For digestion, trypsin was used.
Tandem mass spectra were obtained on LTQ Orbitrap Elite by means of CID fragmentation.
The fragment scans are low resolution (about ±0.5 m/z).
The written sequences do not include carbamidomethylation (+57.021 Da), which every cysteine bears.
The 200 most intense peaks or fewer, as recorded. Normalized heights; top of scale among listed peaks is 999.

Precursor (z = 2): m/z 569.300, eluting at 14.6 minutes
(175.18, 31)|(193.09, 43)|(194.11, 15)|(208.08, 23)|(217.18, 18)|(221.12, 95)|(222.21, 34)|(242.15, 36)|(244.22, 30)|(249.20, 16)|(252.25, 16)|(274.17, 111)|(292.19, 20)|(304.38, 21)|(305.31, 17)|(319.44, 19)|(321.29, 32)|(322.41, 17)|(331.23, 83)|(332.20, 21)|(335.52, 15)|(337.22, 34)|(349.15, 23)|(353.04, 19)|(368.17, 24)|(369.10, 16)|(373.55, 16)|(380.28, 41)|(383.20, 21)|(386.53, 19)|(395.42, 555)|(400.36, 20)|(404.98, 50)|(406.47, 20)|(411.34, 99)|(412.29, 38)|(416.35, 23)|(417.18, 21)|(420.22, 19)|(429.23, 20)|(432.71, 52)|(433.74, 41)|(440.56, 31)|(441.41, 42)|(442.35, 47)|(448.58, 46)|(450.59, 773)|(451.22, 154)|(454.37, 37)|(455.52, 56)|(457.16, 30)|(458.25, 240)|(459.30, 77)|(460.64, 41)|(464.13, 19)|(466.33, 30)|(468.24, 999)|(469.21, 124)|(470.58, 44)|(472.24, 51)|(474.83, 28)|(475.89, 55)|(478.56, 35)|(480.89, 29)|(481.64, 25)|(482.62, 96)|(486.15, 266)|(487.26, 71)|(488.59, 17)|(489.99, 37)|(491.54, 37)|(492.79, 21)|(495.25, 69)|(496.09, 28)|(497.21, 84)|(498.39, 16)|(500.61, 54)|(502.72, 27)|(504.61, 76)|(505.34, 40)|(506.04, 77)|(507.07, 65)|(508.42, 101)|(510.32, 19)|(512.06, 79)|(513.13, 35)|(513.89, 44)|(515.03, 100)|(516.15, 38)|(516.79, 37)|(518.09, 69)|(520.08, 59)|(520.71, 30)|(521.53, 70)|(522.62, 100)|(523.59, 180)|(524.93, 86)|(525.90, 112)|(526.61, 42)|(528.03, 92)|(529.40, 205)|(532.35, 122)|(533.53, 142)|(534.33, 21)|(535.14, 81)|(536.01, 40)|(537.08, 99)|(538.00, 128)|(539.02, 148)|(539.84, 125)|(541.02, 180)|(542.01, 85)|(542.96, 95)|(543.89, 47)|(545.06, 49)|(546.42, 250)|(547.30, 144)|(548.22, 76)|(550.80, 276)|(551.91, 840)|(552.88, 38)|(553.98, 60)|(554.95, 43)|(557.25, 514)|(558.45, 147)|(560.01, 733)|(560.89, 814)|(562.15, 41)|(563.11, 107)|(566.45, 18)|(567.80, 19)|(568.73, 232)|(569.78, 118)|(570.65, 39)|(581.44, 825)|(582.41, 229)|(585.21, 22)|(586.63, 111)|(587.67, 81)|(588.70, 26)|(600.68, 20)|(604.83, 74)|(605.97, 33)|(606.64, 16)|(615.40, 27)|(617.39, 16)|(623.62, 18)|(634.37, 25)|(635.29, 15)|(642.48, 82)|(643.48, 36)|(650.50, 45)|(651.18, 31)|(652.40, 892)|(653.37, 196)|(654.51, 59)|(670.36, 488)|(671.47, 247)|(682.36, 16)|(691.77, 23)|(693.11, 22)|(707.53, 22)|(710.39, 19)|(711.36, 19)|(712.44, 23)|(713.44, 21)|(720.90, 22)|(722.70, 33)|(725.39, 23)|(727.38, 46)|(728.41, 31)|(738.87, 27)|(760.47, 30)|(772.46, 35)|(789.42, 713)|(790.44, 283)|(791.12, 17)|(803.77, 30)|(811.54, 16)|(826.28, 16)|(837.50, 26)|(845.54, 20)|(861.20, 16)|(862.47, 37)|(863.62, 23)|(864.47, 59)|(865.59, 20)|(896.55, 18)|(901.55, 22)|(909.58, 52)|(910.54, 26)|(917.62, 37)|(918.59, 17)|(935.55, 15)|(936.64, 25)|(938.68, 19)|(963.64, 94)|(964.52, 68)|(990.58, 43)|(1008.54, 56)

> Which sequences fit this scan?
- GYQHAIGHVR	confident, 99%

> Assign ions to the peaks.
175.18 [y1+]; 193.09 [a2+]; 221.12 [b2+]; 274.17 [y2+]; 331.23 [b3-H2O+]; 349.15 [b3+]; 395.42 [y7++]; 411.34 [y3+]; 412.29 [y3+ iso1]; 451.22 [y4-NH3+]; 458.25 [a4+]; 468.24 [y4+]; 486.15 [b4+]; 487.26 [b4+ iso1]; 541.02 [y9++]; 557.25 [b5+]; 560.01 [precursor-H2O++]; 581.44 [y5+]; 582.41 [y5+ iso1]; 652.40 [y6+]; 653.37 [y6+ iso1]; 670.36 [b6+]; 671.47 [b6+ iso1]; 727.38 [b7+]; 772.46 [y7-NH3+]; 789.42 [y7+]; 790.44 [y7+ iso1]; 864.47 [b8+]; 865.59 [b8+ iso1]

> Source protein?
Amidophosphoribosyltransferase (purF, P65831), residues 74 to 83.